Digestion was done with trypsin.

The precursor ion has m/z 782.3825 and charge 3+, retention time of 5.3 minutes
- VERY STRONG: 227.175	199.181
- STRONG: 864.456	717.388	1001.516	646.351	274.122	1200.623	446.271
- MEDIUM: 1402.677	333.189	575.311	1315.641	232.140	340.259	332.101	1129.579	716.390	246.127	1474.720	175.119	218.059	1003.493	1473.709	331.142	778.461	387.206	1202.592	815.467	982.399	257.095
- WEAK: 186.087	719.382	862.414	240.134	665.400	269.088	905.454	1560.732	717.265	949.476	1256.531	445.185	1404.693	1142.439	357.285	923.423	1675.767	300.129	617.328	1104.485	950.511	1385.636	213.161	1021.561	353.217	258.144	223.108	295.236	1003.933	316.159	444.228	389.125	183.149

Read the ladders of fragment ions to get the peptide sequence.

Precursor m/z = 782.3825, charge = 3+, neutral mass = 2344.126 Da.

y series | from C-terminus | start H2O + H+ (19.018):
y1 175.119: +156.101 = R
y2 232.140: +57.021 = G
y3 333.189: +101.049 = T
y4 446.271: +113.082 = L/I
y5 575.311: +129.040 = E
y6 646.351: +71.040 = A
y7 717.388: +71.037 = A
y8 864.456: +147.068 = F
y9 1001.516: +137.060 = H
y10 1129.579: +128.063 = Q
y? 1315.641: +186.062 = a mass that would fit W, or A + D, or E + G
y? 1402.677: +87.036 = S
y? 1473.709: +71.032 = A
y? 1560.732: +87.023 = S
Intact peptide (MH+) less the final y ion: 784.40 = a gap of unknown composition

b ladder, read from the N-terminal end, beginning with a proton (1.007):
b2 227.175: +226.168 = maybe L/I + L/I
b3 340.259: +113.084 = L/I

b 340.259 plus y 1560.732 differs from the neutral mass plus two protons by 445.15 = a gap of unknown composition

Reading, N- to C-terminus: [226.168 Da]L[445.15 Da]SAS[186.062 Da]QHFAAELTGR (unresolved stretches are given as masses). Any L could be I.

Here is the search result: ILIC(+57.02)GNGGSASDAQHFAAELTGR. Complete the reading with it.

226.168: IL, 226.168 by calculation
445.15: C(+57.02)GNGG, 445.138 by calculation
186.062: DA, 186.064 by calculation
The whole peptide comes to 2344.123 Da, against 2344.126 measured.

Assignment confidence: almost certain, 99%
Assigned peaks: y1 (175.119); a2 (199.181); internal C(+57.02)G (218.059); b2 (227.175); y2 (232.140); internal IC(+57.02)-CO (246.127); internal IC(+57.02) (274.122); y3-NH3 (316.159); internal IC(+57.02)G (331.142); internal C(+57.02)GN (332.101); y3 (333.189); b3 (340.259); internal LIC(+57.02) (387.206); internal C(+57.02)GNG (389.125); internal LIC(+57.02)G (444.228); internal IC(+57.02)GN (445.185); y4 (446.271); y5 (575.311); y6 (646.351); y7 (717.388); y8 (864.456); y19++ (923.423); y9 (1001.516); y10 (1129.579); y12 (1315.641); y13-NH3 (1385.636); y13 (1402.677); y14 (1473.709); y14 iso1 (1474.720); y15 (1560.732)